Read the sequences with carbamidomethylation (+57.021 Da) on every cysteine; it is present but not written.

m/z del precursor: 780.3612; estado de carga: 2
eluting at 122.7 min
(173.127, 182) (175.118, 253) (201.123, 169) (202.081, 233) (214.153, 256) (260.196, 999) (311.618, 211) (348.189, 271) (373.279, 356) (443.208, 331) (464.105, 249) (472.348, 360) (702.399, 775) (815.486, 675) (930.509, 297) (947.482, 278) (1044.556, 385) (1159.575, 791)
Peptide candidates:
1. DGNNDNDIDDVLLK - high
Modified residues: none; Formula: C63H102N18O28; Monoisotopic mass: 1558.7111 Da; Mass error: -2.1 ppm; Matched intensity: 70%; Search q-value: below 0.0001; Source protein: Probable TonB-dependent receptor (PA3268, Q9HYX3); Protein positions: 224-237; Organism: Pseudomonas aeruginosa; Measured neutral mass: 1558.708 Da
Peak identities: 260.196 is y(2) | 373.279 is y(3) | 472.348 is y(4) | 702.399 is y(6) | 815.486 is y(7) | 930.509 is y(8) | 1044.556 is y(9) | 1159.575 is y(10) | 443.208 is internal IDDV

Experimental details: Species: Pseudomonas aeruginosa PAO1. Experimental condition: material: cells; medium: M9 minimal medium; time: 16 h (mid-log phase). Proteins were proteolysed with trypsin. Acquisition instrument: Q Exactive.